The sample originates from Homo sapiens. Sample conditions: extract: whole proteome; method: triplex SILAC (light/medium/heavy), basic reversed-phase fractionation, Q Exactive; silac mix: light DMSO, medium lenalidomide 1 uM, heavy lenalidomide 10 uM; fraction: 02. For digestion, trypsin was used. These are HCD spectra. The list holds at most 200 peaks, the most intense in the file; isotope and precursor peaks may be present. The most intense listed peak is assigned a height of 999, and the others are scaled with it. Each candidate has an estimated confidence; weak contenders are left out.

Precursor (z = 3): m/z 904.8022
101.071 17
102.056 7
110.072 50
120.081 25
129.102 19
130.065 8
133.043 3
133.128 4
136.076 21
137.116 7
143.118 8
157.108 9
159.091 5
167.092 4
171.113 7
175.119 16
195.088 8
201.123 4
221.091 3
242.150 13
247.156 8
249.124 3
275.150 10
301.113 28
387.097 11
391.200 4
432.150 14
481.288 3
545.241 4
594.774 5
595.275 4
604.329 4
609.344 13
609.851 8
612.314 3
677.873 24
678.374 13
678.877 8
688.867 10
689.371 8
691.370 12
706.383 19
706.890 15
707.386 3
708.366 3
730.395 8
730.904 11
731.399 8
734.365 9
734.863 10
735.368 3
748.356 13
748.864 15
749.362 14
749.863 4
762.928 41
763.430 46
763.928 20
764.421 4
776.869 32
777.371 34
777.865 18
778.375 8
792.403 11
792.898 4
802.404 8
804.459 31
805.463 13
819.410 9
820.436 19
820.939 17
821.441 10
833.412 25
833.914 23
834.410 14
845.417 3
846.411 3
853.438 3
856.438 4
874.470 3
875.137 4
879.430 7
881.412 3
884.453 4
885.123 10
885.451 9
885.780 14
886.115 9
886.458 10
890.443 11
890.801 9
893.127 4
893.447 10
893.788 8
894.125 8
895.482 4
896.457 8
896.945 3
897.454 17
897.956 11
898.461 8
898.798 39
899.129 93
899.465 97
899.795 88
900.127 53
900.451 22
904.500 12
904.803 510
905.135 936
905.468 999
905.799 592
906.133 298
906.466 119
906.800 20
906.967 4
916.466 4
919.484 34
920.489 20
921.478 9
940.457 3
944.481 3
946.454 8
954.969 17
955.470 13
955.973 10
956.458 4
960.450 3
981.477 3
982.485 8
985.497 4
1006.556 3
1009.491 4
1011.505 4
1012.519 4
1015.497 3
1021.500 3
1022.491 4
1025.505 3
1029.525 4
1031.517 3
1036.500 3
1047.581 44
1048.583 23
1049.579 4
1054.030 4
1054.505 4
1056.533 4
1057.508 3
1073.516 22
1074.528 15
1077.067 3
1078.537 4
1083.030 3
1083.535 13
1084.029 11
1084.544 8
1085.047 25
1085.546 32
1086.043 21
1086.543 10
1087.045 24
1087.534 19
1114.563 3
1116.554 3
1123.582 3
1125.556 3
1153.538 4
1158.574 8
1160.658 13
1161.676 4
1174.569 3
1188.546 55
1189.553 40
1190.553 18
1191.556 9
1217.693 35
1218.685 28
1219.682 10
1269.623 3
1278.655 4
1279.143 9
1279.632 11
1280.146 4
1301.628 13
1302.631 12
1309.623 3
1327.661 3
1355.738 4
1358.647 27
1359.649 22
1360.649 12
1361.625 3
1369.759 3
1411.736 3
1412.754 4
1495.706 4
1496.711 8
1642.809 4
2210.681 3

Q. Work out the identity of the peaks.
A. 101.071 (Imm-Q) | 110.072 (Imm-H) | 120.081 (Imm-F) | 133.043 (Imm-C(cam)) | 143.118 (internal-IG-CO) | 157.108 (y1-H2O) | 167.092 (internal-GH-CO) | 171.113 (internal-IG) | 175.119 (y1) | 195.088 (internal-GH) | 201.123 (internal-LS) | 242.150 (internal-QL) | 481.288 (b4) | 594.774 (b10++) | 595.275 (b10++ isotope) | 609.344 (y11++) | 609.851 (y11++ isotope) | 677.873 (y12++) | 678.374 (y12++ isotope) | 678.877 (y12++ 2nd isotope) | 691.370 (y6) | 706.383 (y13++) | 706.890 (y13++ isotope) | 707.386 (y13++ 2nd isotope) | 748.356 (b13++) | 748.864 (b13++ isotope) | 749.362 (b13++ 2nd isotope) | 749.863 (b13++ 3rd isotope) | 762.928 (y14++) | 763.430 (y14++ isotope) | 763.928 (y14++ 2nd isotope) | 776.869 (b14++) | 777.371 (b14++ isotope) | 804.459 (y7) | 805.463 (y7 isotope) | 820.436 (y15++) | 820.939 (y15++ isotope) | 821.441 (y15++ 2nd isotope) | 833.412 (b15++) | 833.914 (b15++ isotope) | 834.410 (b15++ 2nd isotope) | 845.417 (b7) | 897.454 (b16++) | 897.956 (b16++ isotope) | 898.461 (b16++ 2nd isotope) | 898.798 (parent-H2O+++) | 899.129 (parent-NH3+++) | 899.465 (parent-NH3+++ isotope) | 899.795 (parent-NH3+++ 2nd isotope) | 900.127 (parent-NH3+++ 3rd isotope) | 904.803 (parent+++) | 905.135 (parent+++ isotope) | 905.468 (parent+++ 2nd isotope) | 905.799 (parent+++ 3rd isotope) | 919.484 (y8) | 920.489 (y8 isotope) | 946.454 (b17-NH3++) | 954.969 (b17++) | 955.470 (b17++ isotope) | 955.973 (b17++ 2nd isotope) | 1011.505 (b18++) | 1047.581 (y9) | 1048.583 (y9 isotope) | 1049.579 (y9 2nd isotope) | 1073.516 (b9) | 1074.528 (b9 isotope) | 1116.554 (y20++) | 1160.658 (y10) | 1188.546 (b10) | 1189.553 (b10 isotope) | 1190.553 (b10 2nd isotope) | 1191.556 (b10 3rd isotope) | 1217.693 (y11) | 1269.623 (b23++) | 1278.655 (y23++) | 1301.628 (b11) | 1302.631 (b11 isotope) | 1358.647 (b12) | 1359.649 (b12 isotope) | 1360.649 (b12 2nd isotope) | 1495.706 (b13)

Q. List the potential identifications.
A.
1) RPLNFGC[+57.0215]LDDIGHGIKDLSTQLSR (confidence 99%)

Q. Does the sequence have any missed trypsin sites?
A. Yes, 1: after K16.

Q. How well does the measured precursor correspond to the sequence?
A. That is an error of +1.3 ppm, since the calculated m/z is 904.8011.